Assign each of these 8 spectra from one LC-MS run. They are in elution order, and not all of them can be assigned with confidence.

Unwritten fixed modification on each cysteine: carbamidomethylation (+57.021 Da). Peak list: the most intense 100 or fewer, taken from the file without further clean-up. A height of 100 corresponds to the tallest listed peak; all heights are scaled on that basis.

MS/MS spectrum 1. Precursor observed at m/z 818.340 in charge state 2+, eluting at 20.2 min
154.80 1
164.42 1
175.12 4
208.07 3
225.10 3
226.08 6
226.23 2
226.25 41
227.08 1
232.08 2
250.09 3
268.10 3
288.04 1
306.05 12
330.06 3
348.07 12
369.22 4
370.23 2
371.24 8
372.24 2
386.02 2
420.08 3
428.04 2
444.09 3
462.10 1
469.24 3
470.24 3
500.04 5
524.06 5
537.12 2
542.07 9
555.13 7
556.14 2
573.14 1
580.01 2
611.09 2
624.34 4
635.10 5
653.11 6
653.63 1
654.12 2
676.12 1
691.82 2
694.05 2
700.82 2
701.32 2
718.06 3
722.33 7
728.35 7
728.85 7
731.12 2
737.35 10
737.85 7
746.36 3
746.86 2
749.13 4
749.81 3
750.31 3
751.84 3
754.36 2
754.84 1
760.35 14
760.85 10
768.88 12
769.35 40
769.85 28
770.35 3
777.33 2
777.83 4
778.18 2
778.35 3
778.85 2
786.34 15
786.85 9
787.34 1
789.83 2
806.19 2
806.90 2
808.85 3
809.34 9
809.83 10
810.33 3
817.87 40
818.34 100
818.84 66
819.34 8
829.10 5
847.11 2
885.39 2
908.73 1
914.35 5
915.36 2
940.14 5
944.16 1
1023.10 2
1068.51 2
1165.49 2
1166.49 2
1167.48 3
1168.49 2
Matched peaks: 175.12: y(1), 371.24: y(3), 722.33: y(6), 885.39: y(7), 749.81: y(12)++, 225.10: b(2), 914.35: b(7), 624.34: y(6)-H3PO4, 700.82: y(12)-H3PO4++, 769.35: p-H3PO4++, 786.34: p-CH4SO++, 809.34: p-H2O++, 809.83: p-NH3++, 818.34: p++, 372.24: y(3) isotope, 701.32: y(12)-H3PO4++ isotope, 750.31: y(12)++ isotope, 769.85: p-H3PO4++ isotope, 770.35: p-H3PO4++ 2nd isotope, 786.85: p-CH4SO++ isotope, 810.33: p-NH3++ isotope, 818.84: p++ isotope, 819.34: p++ 2nd isotope, 915.36: b(7) isotope
Proposed peptides: {"HSQM(ox)NHYPSS(ph)PVR": "favoured, 80%", "HSQM(ox)NHYPS(ph)SPVR": "outside chance, 20%"}

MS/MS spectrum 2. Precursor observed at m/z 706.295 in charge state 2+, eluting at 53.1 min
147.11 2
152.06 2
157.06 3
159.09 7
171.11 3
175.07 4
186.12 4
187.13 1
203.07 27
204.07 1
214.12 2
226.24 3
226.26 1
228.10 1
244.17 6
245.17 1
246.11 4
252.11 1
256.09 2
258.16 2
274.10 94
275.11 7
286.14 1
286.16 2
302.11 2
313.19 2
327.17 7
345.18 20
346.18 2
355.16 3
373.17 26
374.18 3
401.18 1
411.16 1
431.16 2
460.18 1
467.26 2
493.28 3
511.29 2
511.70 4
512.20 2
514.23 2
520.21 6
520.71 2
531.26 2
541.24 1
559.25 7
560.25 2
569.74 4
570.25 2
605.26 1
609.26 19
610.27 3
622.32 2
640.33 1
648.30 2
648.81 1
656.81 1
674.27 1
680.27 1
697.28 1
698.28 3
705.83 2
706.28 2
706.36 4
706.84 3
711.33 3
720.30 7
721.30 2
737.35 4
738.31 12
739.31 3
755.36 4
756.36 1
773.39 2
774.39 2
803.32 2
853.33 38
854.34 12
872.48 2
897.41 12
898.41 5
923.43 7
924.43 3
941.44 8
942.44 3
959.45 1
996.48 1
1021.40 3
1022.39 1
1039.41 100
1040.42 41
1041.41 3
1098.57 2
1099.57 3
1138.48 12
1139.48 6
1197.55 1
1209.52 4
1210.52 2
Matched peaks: 147.11: y(1), 244.17: y(2), 411.16: y(3), 609.26: y(5), 738.31: y(6), 853.33: y(7), 1039.41: y(8), 520.21: y(8)++, 1138.48: y(9), 569.74: y(9)++, 1209.52: y(10), 605.26: y(10)++, 203.07: b(2), 274.10: b(3), 373.17: b(4), 559.25: b(5), 674.27: b(6), 803.32: b(7), 313.19: y(3)-H3PO4, 511.29: y(5)-H3PO4, 640.33: y(6)-H3PO4, 720.30: y(6)-H2O, 755.36: y(7)-H3PO4, 941.44: y(8)-H3PO4, 1021.40: y(8)-H2O, 1022.39: y(8)-NH3, 511.70: y(8)-NH3++, 256.09: b(3)-H2O, 355.16: b(4)-H2O, 541.24: b(5)-H2O, 175.07: a(2), 246.11: a(3), 345.18: a(4), 531.26: a(5), 697.28: p-H2O++, 171.11: int. AV, 258.16: int. VW-CO, 286.14: int. DAV, 286.16: int. VW, 302.11: int. WD, 401.18: int. VWD, 431.16: int. WDE, 159.09: immonium W, 204.07: b(2) isotope, 245.17: y(2) isotope, 275.11: b(3) isotope, 346.18: a(4) isotope, 374.18: b(4) isotope, 512.20: y(8)-NH3++ isotope, 520.71: y(8)++ isotope, 560.25: b(5) isotope, 570.25: y(9)++ isotope, 610.27: y(5) isotope, 721.30: y(6)-H2O isotope, 739.31: y(6) isotope, 756.36: y(7)-H3PO4 isotope, 854.34: y(7) isotope, 942.44: y(8)-H3PO4 isotope, 1040.42: y(8) isotope, 1041.41: y(8) 2nd isotope, 1139.48: y(9) isotope, 1210.52: y(10) isotope
Proposed peptides: {"SDAVWDEPTS(ph)PK": "secure, 99%"}

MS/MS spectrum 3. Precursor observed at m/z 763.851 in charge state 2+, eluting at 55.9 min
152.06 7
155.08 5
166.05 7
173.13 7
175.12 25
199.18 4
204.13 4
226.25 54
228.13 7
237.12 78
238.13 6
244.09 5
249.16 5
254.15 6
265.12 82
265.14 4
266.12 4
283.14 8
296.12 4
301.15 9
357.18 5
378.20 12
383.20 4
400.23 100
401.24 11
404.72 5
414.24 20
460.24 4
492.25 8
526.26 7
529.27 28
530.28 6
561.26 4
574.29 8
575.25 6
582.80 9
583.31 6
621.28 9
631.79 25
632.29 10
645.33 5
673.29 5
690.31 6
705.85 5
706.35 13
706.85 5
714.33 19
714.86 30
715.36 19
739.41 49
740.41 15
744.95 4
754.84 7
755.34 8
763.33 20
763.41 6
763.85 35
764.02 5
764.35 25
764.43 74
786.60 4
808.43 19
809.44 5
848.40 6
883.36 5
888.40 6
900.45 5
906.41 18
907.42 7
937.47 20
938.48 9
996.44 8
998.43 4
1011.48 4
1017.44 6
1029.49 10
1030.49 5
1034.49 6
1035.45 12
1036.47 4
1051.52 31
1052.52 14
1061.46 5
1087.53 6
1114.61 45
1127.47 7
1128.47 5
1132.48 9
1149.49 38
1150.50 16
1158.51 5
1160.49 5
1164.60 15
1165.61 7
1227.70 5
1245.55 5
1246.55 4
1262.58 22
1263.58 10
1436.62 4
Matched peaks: 175.12: y(1), 400.23: y(3), 529.27: y(4), 739.41: y(6), 906.41: y(7), 1035.45: y(8), 1149.49: y(9), 575.25: y(9)++, 1262.58: y(10), 631.79: y(10)++, 265.12: b(2), 378.20: b(3), 492.25: b(4), 621.28: b(5), 998.43: b(8), 1127.47: b(9), 383.20: y(3)-NH3, 808.43: y(7)-H3PO4, 888.40: y(7)-H2O, 404.72: y(7)-H3PO4++, 937.47: y(8)-H3PO4, 1017.44: y(8)-H2O, 1051.52: y(9)-H3PO4, 526.26: y(9)-H3PO4++, 1164.60: y(10)-H3PO4, 1245.55: y(10)-NH3, 582.80: y(10)-H3PO4++, 690.31: b(6)-H3PO4, 900.45: b(8)-H3PO4, 1029.49: b(9)-H3PO4, 237.12: a(2), 714.86: p-H3PO4++, 754.84: p-H2O++, 763.85: p++, 228.13: int. IN, 244.09: int. NE, 357.18: int. INE, 238.13: a(2) isotope, 266.12: b(2) isotope, 401.24: y(3) isotope, 530.28: y(4) isotope, 583.31: y(10)-H3PO4++ isotope, 632.29: y(10)++ isotope, 715.36: p-H3PO4++ isotope, 740.41: y(6) isotope, 755.34: p-H2O++ isotope, 764.35: p++ isotope, 809.44: y(7)-H3PO4 isotope, 907.42: y(7) isotope, 938.48: y(8)-H3PO4 isotope, 1030.49: b(9)-H3PO4 isotope, 1036.47: y(8) isotope, 1052.52: y(9)-H3PO4 isotope, 1128.47: b(9) isotope, 1150.50: y(9) isotope, 1165.61: y(10)-H3PO4 isotope, 1246.55: y(10)-NH3 isotope, 1263.58: y(10) isotope
Proposed peptides: {"TYINES(ph)PIEPQR": "secure, 99%"}

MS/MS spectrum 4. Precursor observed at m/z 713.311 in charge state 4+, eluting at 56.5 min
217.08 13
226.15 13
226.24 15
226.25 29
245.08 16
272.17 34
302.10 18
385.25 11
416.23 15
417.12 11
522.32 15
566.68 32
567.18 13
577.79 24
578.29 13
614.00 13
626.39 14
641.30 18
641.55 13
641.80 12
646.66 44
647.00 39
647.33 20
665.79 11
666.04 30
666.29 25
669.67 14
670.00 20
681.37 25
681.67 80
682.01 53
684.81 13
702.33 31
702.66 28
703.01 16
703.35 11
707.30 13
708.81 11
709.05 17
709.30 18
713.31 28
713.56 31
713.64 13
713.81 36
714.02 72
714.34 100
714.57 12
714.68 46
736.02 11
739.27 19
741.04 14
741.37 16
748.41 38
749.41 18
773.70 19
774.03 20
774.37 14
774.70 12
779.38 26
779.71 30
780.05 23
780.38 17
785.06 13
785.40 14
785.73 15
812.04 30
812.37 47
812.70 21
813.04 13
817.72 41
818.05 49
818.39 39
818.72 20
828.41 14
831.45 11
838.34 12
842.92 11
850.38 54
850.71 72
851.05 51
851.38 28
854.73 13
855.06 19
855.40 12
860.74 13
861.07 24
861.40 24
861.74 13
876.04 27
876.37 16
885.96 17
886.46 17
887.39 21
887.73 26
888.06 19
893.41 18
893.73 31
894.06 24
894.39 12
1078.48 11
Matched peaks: 385.25: y(3), 522.32: y(4), 748.41: y(6), 577.79: y(9)++, 842.92: y(14)++, 646.66: y(16)+++, 702.33: y(17)+++, 773.70: y(19)+++, 812.04: y(20)+++, 850.38: y(21)+++, 302.10: b(3), 417.12: b(4), 831.45: y(7)-H3PO4, 416.23: y(7)-H3PO4++, 708.81: p-H2O++++, 709.05: p-NH3++++, 713.31: p++++, 578.29: y(9)++ isotope, 647.00: y(16)+++ isotope, 647.33: y(16)+++ 2nd isotope, 702.66: y(17)+++ isotope, 709.30: p-NH3++++ isotope, 713.56: p++++ isotope, 713.81: p++++ 2nd isotope, 749.41: y(6) isotope, 774.03: y(19)+++ isotope, 774.37: y(19)+++ 2nd isotope, 774.70: y(19)+++ 3rd isotope, 812.37: y(20)+++ isotope, 812.70: y(20)+++ 2nd isotope, 813.04: y(20)+++ 3rd isotope, 850.71: y(21)+++ isotope, 851.05: y(21)+++ 2nd isotope, 851.38: y(21)+++ 3rd isotope
Proposed peptides: {"GDEDDDVS(ph)PRPFGTQPKT(ph)PEHPLR": "secure, 98%"}

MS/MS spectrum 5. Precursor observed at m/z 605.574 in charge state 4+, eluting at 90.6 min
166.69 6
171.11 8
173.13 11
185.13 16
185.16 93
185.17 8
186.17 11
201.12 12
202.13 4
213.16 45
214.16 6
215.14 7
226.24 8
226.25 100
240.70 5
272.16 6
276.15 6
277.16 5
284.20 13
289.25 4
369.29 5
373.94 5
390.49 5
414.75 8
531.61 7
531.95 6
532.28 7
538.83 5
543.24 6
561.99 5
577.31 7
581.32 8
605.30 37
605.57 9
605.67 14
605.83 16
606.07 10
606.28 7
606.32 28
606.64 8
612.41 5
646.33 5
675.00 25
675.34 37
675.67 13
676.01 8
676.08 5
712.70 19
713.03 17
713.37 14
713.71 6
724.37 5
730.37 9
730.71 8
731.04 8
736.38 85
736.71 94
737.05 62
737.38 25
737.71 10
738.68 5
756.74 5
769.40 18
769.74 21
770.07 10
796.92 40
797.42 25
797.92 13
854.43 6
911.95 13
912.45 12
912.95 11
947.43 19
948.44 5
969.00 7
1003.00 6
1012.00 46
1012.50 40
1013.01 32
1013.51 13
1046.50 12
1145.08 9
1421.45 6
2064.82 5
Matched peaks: 276.15: y(2), 947.43: y(8), 1046.50: y(9), 796.92: y(14)++, 531.61: y(14)+++, 854.43: y(15)++, 911.95: y(16)++, 1012.00: y(18)++, 675.00: y(18)+++, 712.70: y(19)+++, 736.38: y(20)+++, 769.40: y(21)+++, 213.16: b(2), 284.20: b(3), 675.34: y(12)-H2O++, 1003.00: y(18)-H2O++, 1145.08: y(21)-NH3++, 185.16: a(2), 605.57: p++++, 171.11: int. VA, 173.13: int. IS-CO, 185.13: int. AI, 201.12: int. IS, 272.16: int. AIS, 186.17: a(2) isotope, 214.16: b(2) isotope, 531.95: y(14)+++ isotope, 532.28: y(14)+++ 2nd isotope, 605.83: p++++ isotope, 713.03: y(19)+++ isotope, 713.37: y(19)+++ 2nd isotope, 713.71: y(19)+++ 3rd isotope, 736.71: y(20)+++ isotope, 737.05: y(20)+++ 2nd isotope, 737.38: y(20)+++ 3rd isotope, 769.74: y(21)+++ isotope, 770.07: y(21)+++ 2nd isotope, 797.42: y(14)++ isotope, 797.92: y(14)++ 2nd isotope, 912.45: y(16)++ isotope, 912.95: y(16)++ 2nd isotope, 948.44: y(8) isotope, 1012.50: y(18)++ isotope, 1013.01: y(18)++ 2nd isotope, 1013.51: y(18)++ 3rd isotope
Proposed peptides: {"IVAISLDDPKAHLVNDVEDVEK": "probable, 90%"}

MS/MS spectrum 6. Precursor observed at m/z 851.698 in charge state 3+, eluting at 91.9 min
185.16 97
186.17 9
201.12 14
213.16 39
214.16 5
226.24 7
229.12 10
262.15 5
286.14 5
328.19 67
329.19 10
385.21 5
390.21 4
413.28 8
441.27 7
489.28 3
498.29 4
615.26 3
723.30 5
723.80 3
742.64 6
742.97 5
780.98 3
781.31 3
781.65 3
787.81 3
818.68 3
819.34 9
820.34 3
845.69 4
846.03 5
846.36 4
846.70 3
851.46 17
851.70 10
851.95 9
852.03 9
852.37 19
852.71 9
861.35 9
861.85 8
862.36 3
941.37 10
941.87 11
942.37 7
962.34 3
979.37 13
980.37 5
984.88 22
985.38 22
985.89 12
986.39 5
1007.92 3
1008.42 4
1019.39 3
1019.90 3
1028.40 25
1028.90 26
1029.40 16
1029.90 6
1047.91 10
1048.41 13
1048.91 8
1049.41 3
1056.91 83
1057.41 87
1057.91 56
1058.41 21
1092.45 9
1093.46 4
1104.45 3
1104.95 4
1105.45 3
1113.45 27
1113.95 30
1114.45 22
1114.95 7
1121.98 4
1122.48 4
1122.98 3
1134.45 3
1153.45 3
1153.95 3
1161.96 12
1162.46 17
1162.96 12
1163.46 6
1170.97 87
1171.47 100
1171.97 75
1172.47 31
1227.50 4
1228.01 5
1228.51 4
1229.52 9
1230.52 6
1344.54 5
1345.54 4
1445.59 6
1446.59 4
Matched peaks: 262.15: y(2), 390.21: y(3), 489.28: y(4), 819.34: y(6), 979.37: y(7), 1092.45: y(8), 1229.52: y(9), 615.26: y(9)++, 1344.54: y(10), 1445.59: y(11), 723.30: y(11)++, 787.81: y(12)++, 861.35: y(13)++, 941.37: y(14)++, 984.88: y(15)++, 1028.40: y(16)++, 1056.91: y(17)++, 1113.45: y(18)++, 742.64: y(18)+++, 1170.97: y(19)++, 780.98: y(19)+++, 1227.50: y(20)++, 818.68: y(20)+++, 213.16: b(2), 328.19: b(3), 441.27: b(4), 498.29: b(5), 962.34: y(7)-NH3, 1019.39: y(16)-H2O++, 1047.91: y(17)-H2O++, 1104.45: y(18)-H2O++, 1161.96: y(19)-H2O++, 185.16: a(2), 413.28: a(4), 845.69: p-H2O+++, 851.70: p+++, 201.12: int. ID-CO, 229.12: int. ID, 286.14: int. DLG, 186.17: a(2) isotope, 214.16: b(2) isotope, 329.19: b(3) isotope, 723.80: y(11)++ isotope, 742.97: y(18)+++ isotope, 781.31: y(19)+++ isotope, 781.65: y(19)+++ 2nd isotope, 820.34: y(6) isotope, 846.03: p-H2O+++ isotope, 846.36: p-H2O+++ 2nd isotope, 846.70: p-H2O+++ 3rd isotope, 852.03: p+++ isotope, 852.37: p+++ 2nd isotope, 852.71: p+++ 3rd isotope, 861.85: y(13)++ isotope, 862.36: y(13)++ 2nd isotope, 941.87: y(14)++ isotope, 942.37: y(14)++ 2nd isotope, 980.37: y(7) isotope, 985.38: y(15)++ isotope, 985.89: y(15)++ 2nd isotope, 986.39: y(15)++ 3rd isotope, 1019.90: y(16)-H2O++ isotope, 1028.90: y(16)++ isotope, 1029.40: y(16)++ 2nd isotope, 1029.90: y(16)++ 3rd isotope, 1048.41: y(17)-H2O++ isotope, 1048.91: y(17)-H2O++ 2nd isotope, 1049.41: y(17)-H2O++ 3rd isotope, 1057.41: y(17)++ isotope, 1057.91: y(17)++ 2nd isotope, 1058.41: y(17)++ 3rd isotope, 1093.46: y(8) isotope, 1104.95: y(18)-H2O++ isotope, 1105.45: y(18)-H2O++ 2nd isotope, 1113.95: y(18)++ isotope, 1114.45: y(18)++ 2nd isotope, 1114.95: y(18)++ 3rd isotope, 1162.46: y(19)-H2O++ isotope, 1162.96: y(19)-H2O++ 2nd isotope, 1163.46: y(19)-H2O++ 3rd isotope, 1171.47: y(19)++ isotope, 1171.97: y(19)++ 2nd isotope, 1172.47: y(19)++ 3rd isotope, 1228.01: y(20)++ isotope, 1228.51: y(20)++ 2nd isotope, 1230.52: y(9) isotope, 1345.54: y(10) isotope, 1446.59: y(11) isotope
Proposed peptides: {"VIDLGSSCFETDHLCSY(ph)VQSR": "secure, 99%"}

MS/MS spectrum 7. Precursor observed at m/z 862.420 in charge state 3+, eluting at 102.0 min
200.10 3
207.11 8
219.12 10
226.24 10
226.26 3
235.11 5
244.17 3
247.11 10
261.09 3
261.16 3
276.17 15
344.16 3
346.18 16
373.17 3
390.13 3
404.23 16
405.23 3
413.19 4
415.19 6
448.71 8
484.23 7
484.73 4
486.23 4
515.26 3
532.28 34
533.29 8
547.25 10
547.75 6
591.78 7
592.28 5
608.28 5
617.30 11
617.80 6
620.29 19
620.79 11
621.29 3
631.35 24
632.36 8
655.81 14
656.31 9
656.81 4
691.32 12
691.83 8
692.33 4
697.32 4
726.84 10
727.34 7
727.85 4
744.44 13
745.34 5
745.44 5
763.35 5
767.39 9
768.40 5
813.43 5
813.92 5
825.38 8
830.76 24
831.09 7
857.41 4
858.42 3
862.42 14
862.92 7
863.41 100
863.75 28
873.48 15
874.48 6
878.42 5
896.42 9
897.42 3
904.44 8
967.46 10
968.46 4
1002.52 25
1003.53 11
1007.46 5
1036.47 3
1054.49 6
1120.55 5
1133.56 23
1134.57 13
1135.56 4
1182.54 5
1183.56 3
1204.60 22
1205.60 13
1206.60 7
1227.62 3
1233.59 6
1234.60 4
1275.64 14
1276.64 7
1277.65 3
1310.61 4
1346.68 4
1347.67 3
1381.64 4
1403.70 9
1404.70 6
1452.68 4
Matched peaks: 276.17: y(2), 404.23: y(3), 532.28: y(4), 631.35: y(5), 744.44: y(6), 873.48: y(7), 1002.52: y(8), 1133.56: y(9), 1204.60: y(10), 1275.64: y(11), 1346.68: y(12), 1403.70: y(13), 247.11: b(2), 346.18: b(3), 697.32: b(6), 825.38: b(7), 896.42: b(8), 967.46: b(9), 1054.49: b(10), 1182.54: b(12), 1310.61: b(14), 1381.64: b(15), 1452.68: b(16), 515.26: y(4)-NH3, 1036.47: b(10)-H2O, 219.12: a(2), 200.10: int. QA, 261.09: int. ME, 390.13: int. MEE, 405.23: y(3) isotope, 533.29: y(4) isotope, 632.36: y(5) isotope, 745.44: y(6) isotope, 874.48: y(7) isotope, 897.42: b(8) isotope, 968.46: b(9) isotope, 1003.53: y(8) isotope, 1134.57: y(9) isotope, 1135.56: y(9) 2nd isotope, 1205.60: y(10) isotope, 1206.60: y(10) 2nd isotope, 1276.64: y(11) isotope, 1277.65: y(11) 2nd isotope, 1347.67: y(12) isotope, 1404.70: y(13) isotope
Proposed peptides: {"M(ox)VVSTYQAASGAGAAAMEELVQQTR": "secure, 99%"}

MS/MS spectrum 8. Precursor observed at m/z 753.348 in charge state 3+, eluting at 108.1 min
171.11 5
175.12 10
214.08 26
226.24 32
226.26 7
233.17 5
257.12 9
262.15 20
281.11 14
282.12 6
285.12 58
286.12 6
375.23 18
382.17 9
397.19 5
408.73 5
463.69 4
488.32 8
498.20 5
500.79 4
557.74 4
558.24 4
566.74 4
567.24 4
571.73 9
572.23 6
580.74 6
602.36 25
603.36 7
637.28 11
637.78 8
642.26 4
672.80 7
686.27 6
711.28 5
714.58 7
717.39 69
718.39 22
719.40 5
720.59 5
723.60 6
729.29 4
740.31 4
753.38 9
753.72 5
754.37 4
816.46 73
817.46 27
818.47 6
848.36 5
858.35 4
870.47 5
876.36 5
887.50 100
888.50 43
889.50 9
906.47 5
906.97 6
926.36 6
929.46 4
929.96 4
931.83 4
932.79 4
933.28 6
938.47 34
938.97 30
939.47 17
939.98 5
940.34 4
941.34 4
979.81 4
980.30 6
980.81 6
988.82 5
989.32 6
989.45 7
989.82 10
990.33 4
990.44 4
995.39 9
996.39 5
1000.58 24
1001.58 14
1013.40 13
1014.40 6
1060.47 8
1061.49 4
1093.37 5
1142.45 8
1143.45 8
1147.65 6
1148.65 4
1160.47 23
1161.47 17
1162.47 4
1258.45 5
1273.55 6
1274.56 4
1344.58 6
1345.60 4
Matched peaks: 175.12: y(1), 262.15: y(2), 375.23: y(3), 488.32: y(4), 602.36: y(5), 717.39: y(6), 816.46: y(7), 408.73: y(7)++, 887.50: y(8), 1000.58: y(9), 500.79: y(9)++, 1147.65: y(10), 938.47: y(17)++, 1258.45: b(12), 870.47: y(8)-NH3, 906.47: y(17)-CH4SO++, 929.46: y(17)-H2O++, 214.08: b(3)-H3PO4, 285.12: b(4)-H3PO4, 382.17: b(5)-H3PO4, 740.31: b(8)-H3PO4, 926.36: b(10)-H3PO4, 1013.40: b(11)-H3PO4, 1093.37: b(11)-H2O, 1160.47: b(12)-H3PO4, 1273.55: b(13)-H3PO4, 1344.58: b(14)-H3PO4, 171.11: int. AV, 642.26: int. PPNM(ox)EG, 286.12: b(4)-H3PO4 isotope, 603.36: y(5) isotope, 718.39: y(6) isotope, 719.40: y(6) 2nd isotope, 817.46: y(7) isotope, 818.47: y(7) 2nd isotope, 888.50: y(8) isotope, 889.50: y(8) 2nd isotope, 906.97: y(17)-CH4SO++ isotope, 929.96: y(17)-H2O++ isotope, 938.97: y(17)++ isotope, 939.47: y(17)++ 2nd isotope, 939.98: y(17)++ 3rd isotope, 1001.58: y(9) isotope, 1014.40: b(11)-H3PO4 isotope, 1148.65: y(10) isotope, 1161.47: b(12)-H3PO4 isotope, 1162.47: b(12)-H3PO4 2nd isotope, 1274.56: b(13)-H3PO4 isotope
Proposed peptides: {"S(ph)GSAPPNM(ox)EGSFLAVDNLLSR": "uncertain, 60%", "SGS(ph)APPNM(ox)EGSFLAVDNLLSR": "uncertain, 40%"}

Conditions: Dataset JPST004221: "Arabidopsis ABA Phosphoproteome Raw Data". Organism: Arabidopsis thaliana. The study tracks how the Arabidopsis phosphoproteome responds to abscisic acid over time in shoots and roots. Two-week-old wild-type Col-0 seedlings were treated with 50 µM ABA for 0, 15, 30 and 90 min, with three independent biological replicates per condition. The sample: strain: Col-0; genotype: wild type; material: shoot; treatment: abscisic acid (ABA); dose: 50 µM; time: 90 min; extract: phosphopeptide enrichment (HAMMOC). Enzymatic digestion was performed using trypsin. MS2 spectra: HCD, acquired on Q Exactive.